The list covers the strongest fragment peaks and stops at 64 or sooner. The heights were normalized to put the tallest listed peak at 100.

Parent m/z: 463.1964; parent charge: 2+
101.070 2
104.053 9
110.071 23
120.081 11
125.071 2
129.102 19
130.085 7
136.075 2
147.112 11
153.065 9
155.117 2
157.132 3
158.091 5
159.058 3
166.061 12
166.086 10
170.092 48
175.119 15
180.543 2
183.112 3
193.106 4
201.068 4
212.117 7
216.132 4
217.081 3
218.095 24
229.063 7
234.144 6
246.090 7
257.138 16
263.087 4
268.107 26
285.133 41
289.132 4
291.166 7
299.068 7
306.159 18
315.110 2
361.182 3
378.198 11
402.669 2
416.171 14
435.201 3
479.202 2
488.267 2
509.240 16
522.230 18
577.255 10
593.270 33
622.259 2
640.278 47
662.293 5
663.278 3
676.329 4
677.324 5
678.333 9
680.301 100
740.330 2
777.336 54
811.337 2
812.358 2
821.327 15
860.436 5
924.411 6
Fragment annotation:
175.119  y1 +R
306.159  y2 +M
435.201  y3 +E
522.230  y4 +S
593.270  y5 +A
680.301  y6 +S
811.337  y7 +M
246.090  b2 +NM
158.091  y1-NH3
289.132  y2-NH3
662.293  y6-H2O
663.278  y6-NH3
229.063  b2-NH3
315.110  b3-H2O
218.095  a2
104.053  imm M
Sequence: NMSASEMR [99%]
Chemical formula: C34H60N12O14S2
Monoisotopic mass: 924.3793 Da
Matched intensity: 33%
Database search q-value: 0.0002
Stretches of unproven order: none

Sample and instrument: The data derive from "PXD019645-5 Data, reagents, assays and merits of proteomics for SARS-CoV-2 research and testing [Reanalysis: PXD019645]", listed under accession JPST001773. Cell lysate digested and fractionated offline (about 48 fractions); fractions analysed by LC-MS/MS on an Orbitrap Fusion Lumos, processed with MaxQuant. For digestion, trypsin was used. Note that the instrument was Orbitrap Fusion Lumos.